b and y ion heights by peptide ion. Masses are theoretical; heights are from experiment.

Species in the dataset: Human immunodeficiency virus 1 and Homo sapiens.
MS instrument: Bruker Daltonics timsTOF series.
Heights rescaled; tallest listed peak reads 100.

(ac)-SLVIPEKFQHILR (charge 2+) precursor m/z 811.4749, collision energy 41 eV
243.134 30 b2
342.202 96 b3
401.287 36 y3
455.286 100 b4
538.346 43 y4
552.339 51 b5
666.405 47 y5
813.473 52 y6
941.568 37 y7
1070.611 46 y8
1167.663 59 y9
1280.747 33 y10

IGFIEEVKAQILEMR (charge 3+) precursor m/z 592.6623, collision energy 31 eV
318.181 57 b3
544.318 27 y9^2
661.370 39 y5
673.361 35 y11^2
689.350 34 b6
831.948 100 y14^2
860.466 41 y7
1087.629 39 y9

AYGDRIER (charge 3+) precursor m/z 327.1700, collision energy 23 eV
287.177 32 y4^2
304.162 35 y2
344.690 54 y5^2
373.201 100 y6^2
417.246 59 y3
454.733 59 y7^2

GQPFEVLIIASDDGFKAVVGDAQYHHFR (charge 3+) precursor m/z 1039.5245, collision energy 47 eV
430.208 43 b4
479.736 33 y7^2
559.251 21 b5
596.305 54 y4
658.320 34 b6
700.347 90 y12^2
759.369 26 y5
764.394 27 y13^2
771.404 45 b7
884.488 100 b8
894.962 39 b17^2
923.953 87 y16^2
997.572 25 b9
1024.982 50 y18^2
1060.501 35 y19^2
1068.609 30 b10
1073.491 39 y8
1117.043 64 y20^2
1173.585 96 y21^2
1229.581 31 y10
1230.127 23 y22^2
1279.661 39 y23^2
1344.182 36 y24^2
1466.243 45 y26^2

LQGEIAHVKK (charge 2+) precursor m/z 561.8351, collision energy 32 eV
374.276 59 y3
428.214 84 b4
511.335 97 y4
541.298 39 b5
582.372 57 y5
695.456 43 y6
749.394 68 b7
824.499 60 y7
881.520 100 y8

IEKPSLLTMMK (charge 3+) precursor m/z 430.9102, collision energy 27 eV
278.153 65 y2
278.160 60 b5^2
409.194 69 y3
460.751 100 y8^2
468.282 45 b4
507.289 35 b9^2
510.241 55 y4
524.798 47 y9^2
555.314 87 b5
589.320 35 y10^2
623.326 53 y5
668.398 40 b6
736.410 48 y6
781.482 34 b7
823.442 69 y7
920.494 81 y8

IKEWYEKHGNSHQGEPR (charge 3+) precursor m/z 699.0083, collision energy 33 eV
272.172 37 y2
371.229 53 b3
458.236 46 y4
491.228 49 y9^2
557.308 82 b4
559.758 97 y10^2
586.294 41 y5
586.298 56 b9^2
623.805 51 y11^2
643.320 43 b10^2
688.327 56 y12^2
720.372 72 b5
723.353 44 y6
769.858 65 y13^2
810.385 44 y7
819.395 52 b13^2
849.414 72 b6
862.898 90 y14^2
912.427 63 b15^2
927.419 100 y15^2
991.467 52 y16^2
1114.568 30 b8
1118.509 37 y10

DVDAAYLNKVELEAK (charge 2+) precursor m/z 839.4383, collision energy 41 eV
218.150 37 y2
330.130 100 b3
347.193 64 y3
401.167 78 b4
460.277 37 y4
472.204 49 b5
589.319 51 y5
635.267 31 b6
688.388 42 y6
748.351 63 b7
816.483 41 y7
930.525 51 y8
990.489 51 b9
1043.609 38 y9
1206.673 65 y10
1218.600 29 b11
1277.710 83 y11

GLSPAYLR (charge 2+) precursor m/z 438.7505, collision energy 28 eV
258.145 24 b3
288.203 44 y2
451.266 17 y3
522.303 59 y4
619.356 100 y5
706.388 27 y6

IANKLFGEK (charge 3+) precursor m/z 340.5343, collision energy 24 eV
297.168 97 y5^2
333.177 51 y3
361.216 54 y6^2
418.237 100 y7^2
427.266 78 b4
453.756 58 y8^2
480.245 98 y4
593.329 49 y5
721.424 69 y6

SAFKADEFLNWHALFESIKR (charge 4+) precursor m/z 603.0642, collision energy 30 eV
303.214 47 y2
416.298 20 y3
434.240 26 b4
446.766 31 y7^2
482.285 37 y8^2
503.330 31 y4
505.253 28 b9^2
550.814 39 y9^2
620.304 24 b6
632.373 26 y5
643.854 27 y10^2
700.875 100 y11^2
723.844 26 b12^2
749.346 31 b7
757.417 27 y12^2
759.362 43 b13^2
779.441 29 y6
830.952 25 y13^2
889.438 31 b15^2
892.525 35 y7
896.415 42 b8
952.986 39 y15^2
963.562 36 y8
988.505 35 y16^2
1009.499 24 b9
1100.621 19 y9

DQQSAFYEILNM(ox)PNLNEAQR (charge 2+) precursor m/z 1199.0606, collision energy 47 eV
244.093 61 b2
303.178 51 y2
372.151 27 b3
374.215 29 y3
459.183 36 b4
503.257 36 y4
530.221 32 b5
617.300 32 y5
677.289 19 b6
730.384 22 y6
840.352 51 b7
941.480 100 y8
969.395 24 b8
1082.479 74 b9
1195.563 31 b10
1202.558 40 y10
1309.606 22 b11

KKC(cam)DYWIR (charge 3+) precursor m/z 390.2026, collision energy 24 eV
266.631 64 b4^2
288.203 82 y2
348.163 41 b5^2
417.228 27 b3
474.282 49 y3
520.753 56 y7^2
532.255 100 b4
637.346 32 y4
695.318 40 b5
752.373 54 y5